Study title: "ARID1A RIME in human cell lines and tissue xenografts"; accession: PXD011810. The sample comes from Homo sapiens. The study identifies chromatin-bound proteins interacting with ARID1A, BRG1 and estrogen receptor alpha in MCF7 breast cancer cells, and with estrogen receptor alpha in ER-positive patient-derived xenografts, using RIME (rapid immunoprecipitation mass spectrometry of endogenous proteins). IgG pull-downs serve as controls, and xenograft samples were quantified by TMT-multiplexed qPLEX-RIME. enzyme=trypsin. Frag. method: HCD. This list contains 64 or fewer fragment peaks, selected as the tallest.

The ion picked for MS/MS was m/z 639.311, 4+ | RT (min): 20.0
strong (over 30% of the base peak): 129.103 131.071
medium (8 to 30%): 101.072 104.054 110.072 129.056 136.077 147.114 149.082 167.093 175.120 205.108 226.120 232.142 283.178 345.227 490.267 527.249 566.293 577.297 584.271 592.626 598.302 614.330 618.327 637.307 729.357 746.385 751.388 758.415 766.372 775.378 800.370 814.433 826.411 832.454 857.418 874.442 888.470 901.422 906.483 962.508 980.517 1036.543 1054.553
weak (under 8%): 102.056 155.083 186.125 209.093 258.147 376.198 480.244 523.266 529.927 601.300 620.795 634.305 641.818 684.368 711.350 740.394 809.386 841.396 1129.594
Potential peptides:
1. QRITDHYKEYSQMQQQNTQK (confidence 99%)
Monoisotopic mass: 2553.2030 Da
Explained intensity: 40%
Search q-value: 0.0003
Species: Homo sapiens
Precursor neutral mass: 2553.215 Da
Annotation:
m/z 101.072: a1
m/z 102.056: Imm-E
m/z 104.054: Imm-M
m/z 110.072: Imm-H
m/z 129.103: y1-H2O
m/z 136.077: Imm-Y
m/z 147.114: y1
m/z 258.147: y2-NH3
m/z 376.198: b6++
m/z 490.267: y4
m/z 577.297: b9-H2O++
m/z 601.300: y5-NH3
m/z 614.330: b5
m/z 618.327: y5
m/z 711.350: b11++
m/z 729.357: y6-NH3
m/z 746.385: y6
m/z 751.388: b6
m/z 766.372: b12-H2O++
m/z 775.378: b12++
m/z 809.386: y19+++
m/z 857.418: y7-NH3
m/z 874.442: y7